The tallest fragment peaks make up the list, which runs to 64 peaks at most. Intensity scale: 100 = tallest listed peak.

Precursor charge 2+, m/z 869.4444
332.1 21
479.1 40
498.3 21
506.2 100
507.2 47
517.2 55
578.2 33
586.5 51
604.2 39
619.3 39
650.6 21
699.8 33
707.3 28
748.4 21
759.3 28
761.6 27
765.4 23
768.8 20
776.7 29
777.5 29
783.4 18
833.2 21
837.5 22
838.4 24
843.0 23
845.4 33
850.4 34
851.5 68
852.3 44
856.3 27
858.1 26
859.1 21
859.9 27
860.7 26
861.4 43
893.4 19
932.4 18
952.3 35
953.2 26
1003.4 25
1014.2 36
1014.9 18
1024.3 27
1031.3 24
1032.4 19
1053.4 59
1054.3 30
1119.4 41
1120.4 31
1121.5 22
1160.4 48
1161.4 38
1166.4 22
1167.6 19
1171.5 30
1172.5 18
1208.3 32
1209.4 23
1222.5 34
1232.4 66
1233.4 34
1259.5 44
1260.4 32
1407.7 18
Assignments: y3 332.1, y4 479.1, b4 506.2, y5 578.2, b5 619.3, y6 707.3, b7 845.4, y8 893.4, b8 932.4, a9 1003.4, b9 1031.3, b9+i 1032.4, y10 1119.4, y10+i 1120.4, b10 1160.4, b10+i 1161.4, y11 1232.4, y11+i 1233.4, b11 1259.5, b11+i 1260.4
Peptide call: SRFDLPESVEVFGQK
Est. probability: 0.99
Modifications: none
Elemental formula: C78H120N20O25
Cleavages seen: 8 of 14
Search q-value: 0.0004
Precursor neutral mass: 1736.874 Da
Order not shown by the fragments: S1-D4, P6-E7, G13-K15

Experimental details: Enzymatic digestion was performed using trypsin. Acquired with CID fragmentation. Fragment m/z values are accurate only to about 0.5.